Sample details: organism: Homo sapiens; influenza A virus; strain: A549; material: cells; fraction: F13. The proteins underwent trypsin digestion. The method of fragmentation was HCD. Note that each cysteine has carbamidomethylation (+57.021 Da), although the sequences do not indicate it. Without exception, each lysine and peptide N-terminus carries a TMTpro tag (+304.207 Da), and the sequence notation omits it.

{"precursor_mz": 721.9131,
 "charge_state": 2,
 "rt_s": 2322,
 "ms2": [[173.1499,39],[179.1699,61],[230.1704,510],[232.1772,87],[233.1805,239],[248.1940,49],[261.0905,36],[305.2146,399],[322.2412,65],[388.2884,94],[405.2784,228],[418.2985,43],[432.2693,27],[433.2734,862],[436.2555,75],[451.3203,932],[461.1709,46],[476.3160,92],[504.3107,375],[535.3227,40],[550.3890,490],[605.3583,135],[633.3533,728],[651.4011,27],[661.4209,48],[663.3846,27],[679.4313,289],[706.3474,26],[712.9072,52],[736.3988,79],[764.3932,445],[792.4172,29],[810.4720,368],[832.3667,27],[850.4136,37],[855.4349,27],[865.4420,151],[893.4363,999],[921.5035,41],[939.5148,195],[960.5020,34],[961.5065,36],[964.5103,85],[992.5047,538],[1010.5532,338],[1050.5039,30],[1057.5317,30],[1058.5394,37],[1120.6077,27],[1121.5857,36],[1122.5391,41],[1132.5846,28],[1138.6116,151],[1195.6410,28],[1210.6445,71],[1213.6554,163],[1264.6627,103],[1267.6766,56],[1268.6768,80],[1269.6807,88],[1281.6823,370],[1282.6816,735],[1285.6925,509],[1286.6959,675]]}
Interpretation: QAEMEVK
Chance of being right: 0.99
Modifications: only the fixed ones
Theoretical neutral mass: 1441.8096 Da
Intensity explained: 62%
Species: Homo sapiens
Neutral mass: 1441.812 Da
Order not shown by the fragments: none
Peak assignments:
451.3203  y1
550.3890  y2
679.4313  y3
810.4720  y4
939.5148  y5
1010.5532  y6
433.2734  b1
504.3107  b2
633.3533  b3
764.3932  b4
893.4363  b5
992.5047  b6
661.4209  y3-H2O
921.5035  y5-H2O
405.2784  a1
476.3160  a2
605.3583  a3
736.3988  a4
865.4420  a5
964.5103  a6
712.9072  parent-H2O++
261.0905  int(EM)
461.1709  int(AEME)
305.2146  intact tag